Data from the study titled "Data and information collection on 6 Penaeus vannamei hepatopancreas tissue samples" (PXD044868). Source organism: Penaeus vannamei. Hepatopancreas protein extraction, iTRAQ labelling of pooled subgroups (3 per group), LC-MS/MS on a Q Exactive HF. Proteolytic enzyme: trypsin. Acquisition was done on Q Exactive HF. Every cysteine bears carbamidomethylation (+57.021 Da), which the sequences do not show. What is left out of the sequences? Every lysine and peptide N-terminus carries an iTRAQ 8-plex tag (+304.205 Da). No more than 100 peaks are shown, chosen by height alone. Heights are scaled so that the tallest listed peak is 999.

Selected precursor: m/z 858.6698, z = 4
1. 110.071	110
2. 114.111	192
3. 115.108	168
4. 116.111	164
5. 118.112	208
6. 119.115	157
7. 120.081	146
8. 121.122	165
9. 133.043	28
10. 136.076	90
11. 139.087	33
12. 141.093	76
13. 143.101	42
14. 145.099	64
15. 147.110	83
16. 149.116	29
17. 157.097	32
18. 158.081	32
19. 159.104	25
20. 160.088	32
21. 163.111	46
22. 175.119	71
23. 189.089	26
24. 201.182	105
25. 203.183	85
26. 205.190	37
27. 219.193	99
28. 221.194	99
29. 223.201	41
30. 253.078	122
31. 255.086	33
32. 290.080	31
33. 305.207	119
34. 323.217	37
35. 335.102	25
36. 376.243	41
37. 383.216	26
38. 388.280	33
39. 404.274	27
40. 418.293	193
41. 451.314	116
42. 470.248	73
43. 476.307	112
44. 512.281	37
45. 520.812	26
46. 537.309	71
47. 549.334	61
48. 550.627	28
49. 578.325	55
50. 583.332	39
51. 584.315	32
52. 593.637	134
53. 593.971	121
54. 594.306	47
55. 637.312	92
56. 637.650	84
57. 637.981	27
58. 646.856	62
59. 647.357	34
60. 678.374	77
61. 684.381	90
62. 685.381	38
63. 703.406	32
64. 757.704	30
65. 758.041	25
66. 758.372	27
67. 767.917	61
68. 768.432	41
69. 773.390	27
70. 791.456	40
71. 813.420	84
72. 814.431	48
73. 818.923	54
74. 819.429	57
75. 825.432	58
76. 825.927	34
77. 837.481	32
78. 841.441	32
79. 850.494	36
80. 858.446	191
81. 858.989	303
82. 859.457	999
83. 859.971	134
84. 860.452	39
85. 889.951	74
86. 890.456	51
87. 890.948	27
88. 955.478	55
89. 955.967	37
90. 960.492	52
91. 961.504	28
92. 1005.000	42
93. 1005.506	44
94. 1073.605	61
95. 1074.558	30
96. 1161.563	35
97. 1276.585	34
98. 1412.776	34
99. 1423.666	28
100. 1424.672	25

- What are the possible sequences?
  * KSTDDHLEN[Deamidated]EMVFDSNFETLSHAR [firm]

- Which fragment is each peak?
  110.071 -> immonium H; 114.111 -> reporter ion; 115.108 -> reporter ion; 116.111 -> reporter ion; 118.112 -> reporter ion; 119.115 -> reporter ion; 121.122 -> reporter ion; 175.119 -> y1; 383.216 -> y3; 470.248 -> y4; 512.281 -> b8+++; 520.812 -> b4++; 550.627 -> b9+++; 578.325 -> b5++; 583.332 -> y5; 593.637 -> b10+++; 593.971 -> b10+++ iso1; 594.306 -> b10+++ iso2; 637.312 -> b11+++; 637.650 -> b11+++ iso1; 637.981 -> b11+++ iso2; 646.856 -> b6++; 647.357 -> b6++ iso1; 684.381 -> y6; 685.381 -> y6 iso1; 703.406 -> b7++; 757.704 -> b14+++; 758.041 -> b14+++ iso1; 758.372 -> b14+++ iso2; 767.917 -> b8++; 813.420 -> y7; 814.431 -> y7 iso1; 825.432 -> b9++; 825.927 -> b9++ iso1; 889.951 -> b10++; 890.456 -> b10++ iso1; 955.478 -> b11++; 960.492 -> y8; 961.504 -> y8 iso1; 1005.000 -> b12++; 1005.506 -> b12++ iso1; 1161.563 -> y10; 1276.585 -> y11; 1423.666 -> y12; 1424.672 -> y12 iso1

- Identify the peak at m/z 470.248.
  The signal at m/z 470.248 corresponds to y4, namely the last 4 residues (SHAR), charge 1+.

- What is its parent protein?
  Beta-1,3-glucan-binding protein (P81182), residues 886 to 909 (other genes whose proteins hold it: 1).

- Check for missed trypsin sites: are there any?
  1 missed, following K1.

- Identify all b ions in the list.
  b4, b5, b6, b7, b8, b9, b10, b11, b12 and b14.